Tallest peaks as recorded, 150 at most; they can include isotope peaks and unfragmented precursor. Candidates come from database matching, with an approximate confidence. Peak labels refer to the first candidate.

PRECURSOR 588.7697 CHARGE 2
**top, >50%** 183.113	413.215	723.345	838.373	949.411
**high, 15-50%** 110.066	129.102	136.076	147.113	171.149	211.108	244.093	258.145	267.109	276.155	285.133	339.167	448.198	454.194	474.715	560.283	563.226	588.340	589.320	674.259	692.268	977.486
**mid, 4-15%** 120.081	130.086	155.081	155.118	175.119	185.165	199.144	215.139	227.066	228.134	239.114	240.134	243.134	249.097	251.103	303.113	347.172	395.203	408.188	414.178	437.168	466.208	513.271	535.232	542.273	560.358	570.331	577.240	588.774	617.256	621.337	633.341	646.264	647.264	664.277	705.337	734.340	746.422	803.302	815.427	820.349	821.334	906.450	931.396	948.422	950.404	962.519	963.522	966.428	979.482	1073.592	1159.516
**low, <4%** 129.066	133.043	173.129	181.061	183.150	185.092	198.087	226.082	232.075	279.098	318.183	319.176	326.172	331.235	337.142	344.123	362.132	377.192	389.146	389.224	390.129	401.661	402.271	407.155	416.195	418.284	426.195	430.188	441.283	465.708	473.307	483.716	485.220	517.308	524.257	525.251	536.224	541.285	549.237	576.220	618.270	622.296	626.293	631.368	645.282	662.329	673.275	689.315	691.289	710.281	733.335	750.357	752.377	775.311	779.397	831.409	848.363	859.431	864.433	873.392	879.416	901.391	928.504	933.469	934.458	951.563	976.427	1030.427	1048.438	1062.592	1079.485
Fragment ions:
- y1, 147.113
- y2, 276.155
- y3, 413.215
- y4, 560.283
- y5, 723.345
- y6, 838.373
- y7, 966.428
- y7^2, 483.716
- b2, 211.108
- b3, 339.167
- b4, 454.194
- b5, 617.256
- b7, 901.391
- b8, 1030.427
- y1-H2O, 129.102
- y1-NH3, 130.086
- y2-H2O, 258.145
- y3-H2O, 395.203
- y4-H2O, 542.273
- y5-H2O, 705.337
- y7-H2O, 948.422
- y7-NH3, 949.411
- y7-H2O^2, 474.715
- b4-NH3, 437.168
- a2, 183.113
- a4, 426.195
- a7, 873.392
- int. VQ, 228.134
- int. HE-CO, 239.114
- int. QD, 244.093
- int. HE-H2O, 249.097
- int. DY-CO, 251.103
- int. HE, 267.109
- int. DY, 279.098
- int. FH, 285.133
- int. QDY, 407.155
- int. FHE, 414.178
- int. YFH, 448.198
- int. DYFH, 563.226
- int. YFHE, 577.240
- imm F, 120.081
- imm Y, 136.076
Putative peptide: [-17.0265]-QVQDYFHEK [99%]
Modifications: cyclisation to pyroglutamate on the N-terminus | Calculated mass: 1175.5247 Da | Error: +0.1 ppm | Explained intensity: 61% | Cleavages seen: 7 of 8 | Observed mass: 1175.525 Da | Order not shown by the fragments: Q1-V2

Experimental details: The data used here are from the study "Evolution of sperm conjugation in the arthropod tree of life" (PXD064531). Recorded for this sample: organism: Cuerna striata; material: spermatostyles (pooled from several males); extract: SDS-PAGE gel slice, in-gel tryptic digest; fraction: gel slice 4. Enzyme used for proteolysis: trypsin. Measurements were performed with Orbitrap Fusion Lumos as the instrument.